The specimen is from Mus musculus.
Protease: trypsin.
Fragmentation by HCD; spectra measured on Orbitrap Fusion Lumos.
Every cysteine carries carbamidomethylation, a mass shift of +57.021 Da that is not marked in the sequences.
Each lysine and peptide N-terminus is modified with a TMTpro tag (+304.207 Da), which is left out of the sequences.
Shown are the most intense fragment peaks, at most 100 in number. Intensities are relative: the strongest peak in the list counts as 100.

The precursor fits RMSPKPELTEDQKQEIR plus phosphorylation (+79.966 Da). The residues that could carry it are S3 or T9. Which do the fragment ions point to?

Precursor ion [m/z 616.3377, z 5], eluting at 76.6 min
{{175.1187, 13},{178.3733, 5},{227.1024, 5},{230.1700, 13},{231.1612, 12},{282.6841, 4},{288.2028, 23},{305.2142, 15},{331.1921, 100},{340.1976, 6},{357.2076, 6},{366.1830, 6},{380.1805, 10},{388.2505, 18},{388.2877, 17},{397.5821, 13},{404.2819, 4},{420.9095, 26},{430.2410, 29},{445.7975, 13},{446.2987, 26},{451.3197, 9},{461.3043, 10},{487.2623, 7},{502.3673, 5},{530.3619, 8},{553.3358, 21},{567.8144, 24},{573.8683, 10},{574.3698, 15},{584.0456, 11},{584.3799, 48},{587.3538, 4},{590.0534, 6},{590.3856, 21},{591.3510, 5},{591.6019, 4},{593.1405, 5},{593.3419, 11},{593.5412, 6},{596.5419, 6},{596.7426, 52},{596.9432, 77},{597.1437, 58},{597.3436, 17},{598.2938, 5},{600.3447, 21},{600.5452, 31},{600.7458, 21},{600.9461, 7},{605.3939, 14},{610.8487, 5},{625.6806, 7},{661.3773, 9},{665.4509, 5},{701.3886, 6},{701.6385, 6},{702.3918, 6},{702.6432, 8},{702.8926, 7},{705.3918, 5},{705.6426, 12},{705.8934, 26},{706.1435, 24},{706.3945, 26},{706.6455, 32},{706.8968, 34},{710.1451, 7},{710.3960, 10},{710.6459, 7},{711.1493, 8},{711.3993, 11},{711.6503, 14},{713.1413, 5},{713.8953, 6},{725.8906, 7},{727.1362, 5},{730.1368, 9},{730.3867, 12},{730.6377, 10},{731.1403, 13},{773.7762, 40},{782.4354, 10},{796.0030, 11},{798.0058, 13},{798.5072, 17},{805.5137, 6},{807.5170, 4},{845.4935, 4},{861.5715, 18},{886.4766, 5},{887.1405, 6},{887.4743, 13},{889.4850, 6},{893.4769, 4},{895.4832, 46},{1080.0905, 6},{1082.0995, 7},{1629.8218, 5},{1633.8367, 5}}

Ion evidence (b5+++ at 430.2410, y14+++ at 773.7762 and y12++ at 895.4832) fits S3, not T9. It sits on S3: RMS[+79.9663]PKPELTEDQKQEIR.

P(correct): 0.99
Peak labels: y1 at 175.1187, b1++ at 231.1612, y2 at 288.2028, tag ion at 305.2142, b3-H3PO4++ at 331.1921, b3++ at 380.1805, b5+++ at 430.2410, y6++ at 553.3358, p-H3PO4^5 at 596.7426, p-H3PO4^5 isotope at 596.9432, p-H3PO4^5 2nd isotope at 597.1437, p-H3PO4^5 3rd isotope at 597.3436, y7++ at 610.8487, b3-H3PO4 at 661.3773, y9++ at 725.8906, y14+++ at 773.7762, y10++ at 782.4354, y12-H2O++ at 886.4766, y12++ at 895.4832